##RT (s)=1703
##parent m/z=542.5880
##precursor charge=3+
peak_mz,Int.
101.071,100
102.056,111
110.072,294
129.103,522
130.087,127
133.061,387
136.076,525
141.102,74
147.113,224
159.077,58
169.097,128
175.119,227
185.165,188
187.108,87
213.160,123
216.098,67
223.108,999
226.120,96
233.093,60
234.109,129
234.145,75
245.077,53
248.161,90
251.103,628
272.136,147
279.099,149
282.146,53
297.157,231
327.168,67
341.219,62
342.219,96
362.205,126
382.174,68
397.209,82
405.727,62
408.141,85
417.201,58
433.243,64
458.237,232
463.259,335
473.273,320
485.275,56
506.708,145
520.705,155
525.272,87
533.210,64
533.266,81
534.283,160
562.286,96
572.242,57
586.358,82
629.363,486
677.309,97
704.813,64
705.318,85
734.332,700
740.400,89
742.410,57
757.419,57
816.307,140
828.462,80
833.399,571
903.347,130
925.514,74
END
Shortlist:
* RN[Deamidated]GNEEDSHIPQTK	0.98
PTMs: deamidation on N2
Chemical formula: C65H104N22O27
Calculated mass: 1624.7441 Da
Bond coverage: 8 of 13
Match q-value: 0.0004
Residues the ladder does not order: R1-N2, G3-E5, E6-D7, P11-Q12
Annotated peaks: 129.103 = y1-H2O, 473.273 = y4, 110.072 = imm H, 147.113 = y1, 520.705 = b9^2, 272.136 = b2, 816.307 = b7, 903.347 = b8, 130.087 = y1-NH3, 102.056 = imm E, 101.071 = imm Q, 248.161 = y2, 397.209 = y7-NH3^2, 586.358 = y5, 405.727 = y7^2, 572.242 = b5

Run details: The sample: organism: Gallus gallus; fraction: high-pH fraction 7. The digesting enzyme was trypsin. Instrument and fragmentation method: Q Exactive, HCD.